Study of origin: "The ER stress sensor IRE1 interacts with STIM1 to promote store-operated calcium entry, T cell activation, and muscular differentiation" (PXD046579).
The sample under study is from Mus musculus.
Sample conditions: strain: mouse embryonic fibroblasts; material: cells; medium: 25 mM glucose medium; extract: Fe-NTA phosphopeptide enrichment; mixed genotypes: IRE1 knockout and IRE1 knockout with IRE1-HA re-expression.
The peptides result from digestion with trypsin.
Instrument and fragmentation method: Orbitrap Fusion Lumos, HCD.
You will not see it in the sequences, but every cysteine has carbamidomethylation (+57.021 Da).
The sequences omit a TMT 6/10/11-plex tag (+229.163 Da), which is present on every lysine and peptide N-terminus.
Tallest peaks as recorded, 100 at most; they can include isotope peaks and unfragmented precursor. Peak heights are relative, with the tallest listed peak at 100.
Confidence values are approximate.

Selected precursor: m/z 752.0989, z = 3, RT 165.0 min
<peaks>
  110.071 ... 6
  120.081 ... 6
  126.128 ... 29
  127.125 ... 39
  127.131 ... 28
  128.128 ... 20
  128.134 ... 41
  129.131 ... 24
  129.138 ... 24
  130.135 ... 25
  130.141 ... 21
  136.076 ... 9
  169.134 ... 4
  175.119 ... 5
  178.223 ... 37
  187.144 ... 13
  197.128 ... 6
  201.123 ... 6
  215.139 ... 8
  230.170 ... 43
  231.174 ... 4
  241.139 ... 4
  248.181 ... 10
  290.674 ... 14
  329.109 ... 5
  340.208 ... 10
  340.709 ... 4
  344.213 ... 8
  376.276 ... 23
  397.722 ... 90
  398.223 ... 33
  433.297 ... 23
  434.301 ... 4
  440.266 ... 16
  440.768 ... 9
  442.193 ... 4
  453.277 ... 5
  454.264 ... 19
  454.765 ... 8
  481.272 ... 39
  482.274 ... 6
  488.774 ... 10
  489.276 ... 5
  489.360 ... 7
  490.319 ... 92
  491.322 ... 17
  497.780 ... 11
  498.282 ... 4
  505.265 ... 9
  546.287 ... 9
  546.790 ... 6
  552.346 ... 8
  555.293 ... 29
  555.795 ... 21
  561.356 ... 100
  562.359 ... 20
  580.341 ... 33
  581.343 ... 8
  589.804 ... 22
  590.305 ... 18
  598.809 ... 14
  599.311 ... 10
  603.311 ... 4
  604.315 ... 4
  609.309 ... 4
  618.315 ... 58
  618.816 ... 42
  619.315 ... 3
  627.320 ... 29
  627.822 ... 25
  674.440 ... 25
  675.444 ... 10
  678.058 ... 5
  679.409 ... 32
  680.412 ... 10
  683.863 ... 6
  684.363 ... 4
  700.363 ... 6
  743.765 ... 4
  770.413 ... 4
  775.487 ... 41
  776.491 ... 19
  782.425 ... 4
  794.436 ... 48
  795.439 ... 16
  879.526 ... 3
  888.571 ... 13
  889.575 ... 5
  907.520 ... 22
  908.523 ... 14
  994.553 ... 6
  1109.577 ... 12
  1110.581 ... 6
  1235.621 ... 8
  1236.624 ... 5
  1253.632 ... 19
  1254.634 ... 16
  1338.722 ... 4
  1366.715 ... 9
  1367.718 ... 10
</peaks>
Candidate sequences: {"NHVVDISDSGLITIAGGK": "high"}
Monoisotopic mass: 2253.2734 Da; Precursor error: +0.6 ppm; Bonds covered: 17 of 17; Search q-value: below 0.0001; Protein: Glycerol-3-phosphate dehydrogenase, mitochondrial (Gpd2, Q64521); Residues: 419-436; Neutral mass: 2253.275 Da; Order not shown by the fragments: none
Assignments: 110.071: imm. H; 126.128: tag reporter; 127.125: tag reporter; 127.131: tag reporter; 128.128: tag reporter; 128.134: tag reporter; 129.131: tag reporter; 129.138: tag reporter; 130.135: tag reporter; 130.141: tag reporter; 187.144: internal-IT-CO; 197.128: internal-IT-H2O; 201.123: internal-IS; 215.139: internal-IT; 230.170: intact tag; 231.174: intact tag iso1; 241.139: b2^2+; 290.674: b3^2+; 340.208: b4^2+; 340.709: b4^2+ iso1; 344.213: b1; 376.276: y1; 397.722: b5^2+; 398.223: b5^2+ iso1; 433.297: y2; 434.301: y2 iso1; 453.277: a2; 454.264: b6^2+; 454.765: b6^2+ iso1; 481.272: b2; 482.274: b2 iso1; 488.774: b7-H2O^2+; 489.276: b7-H2O^2+ iso1; 490.319: y3; 491.322: y3 iso1; 497.780: b7^2+; 498.282: b7^2+ iso1; 546.287: b8-H2O^2+; 546.790: b8-H2O^2+ iso1; 552.346: a3; 555.293: b8^2+; 555.795: b8^2+ iso1; 561.356: y4; 562.359: y4 iso1; 580.341: b3; 581.343: b3 iso1; 589.804: b9-H2O^2+; 590.305: b9-H2O^2+ iso1; 598.809: b9^2+; 599.311: b9^2+ iso1; 618.315: b10-H2O^2+; 618.816: b10-H2O^2+ iso1; 619.315: b10-H2O^2+ iso2; 627.320: b10^2+; 627.822: b10^2+ iso1; 674.440: y5; 675.444: y5 iso1; 679.409: b4; 680.412: b4 iso1; 683.863: b11^2+; 684.363: b11^2+ iso1; 775.487: y6; 776.491: y6 iso1; 794.436: b5; 795.439: b5 iso1; 879.526: a6; 888.571: y7; 889.575: y7 iso1; 907.520: b6; 908.523: b6 iso1; 994.553: b7; 1109.577: b8; 1110.581: b8 iso1; 1235.621: b10-H2O; 1236.624: b10-H2O iso1; 1253.632: b10; 1254.634: b10 iso1; 1338.722: a11; 1366.715: b11; 1367.718: b11 iso1